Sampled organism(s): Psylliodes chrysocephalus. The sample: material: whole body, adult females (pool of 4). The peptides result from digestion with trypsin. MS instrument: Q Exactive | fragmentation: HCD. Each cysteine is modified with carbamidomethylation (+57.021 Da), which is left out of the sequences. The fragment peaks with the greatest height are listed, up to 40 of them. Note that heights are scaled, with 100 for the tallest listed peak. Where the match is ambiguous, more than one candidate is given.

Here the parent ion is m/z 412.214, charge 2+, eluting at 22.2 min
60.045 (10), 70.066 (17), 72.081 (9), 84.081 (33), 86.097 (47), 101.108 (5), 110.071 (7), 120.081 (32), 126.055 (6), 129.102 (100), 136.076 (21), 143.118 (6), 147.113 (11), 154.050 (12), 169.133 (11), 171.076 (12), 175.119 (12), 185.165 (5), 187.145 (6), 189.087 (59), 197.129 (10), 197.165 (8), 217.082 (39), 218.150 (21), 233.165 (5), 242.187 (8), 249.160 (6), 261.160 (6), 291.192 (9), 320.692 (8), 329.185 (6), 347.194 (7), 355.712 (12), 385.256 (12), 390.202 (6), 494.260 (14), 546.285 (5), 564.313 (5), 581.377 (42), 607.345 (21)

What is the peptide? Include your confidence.
1. SELFEAK, secure

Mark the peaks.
[(129.102, "y1-H2O+"), (189.087, "a2+"), (86.097, "imm(L/I)"), (217.082, "b2+"), (84.081, "imm(K-NH3)"), (120.081, "imm(F)"), (607.345, "y5+"), (218.150, "y2+"), (494.260, "y4+"), (147.113, "y1+"), (60.045, "a1+"), (347.194, "y3+"), (261.160, "internal-LF"), (329.185, "y3-H2O+"), (390.202, "internal-ELF"), (233.165, "internal-LF-CO"), (101.108, "imm(K)")]

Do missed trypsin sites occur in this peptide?
Zero.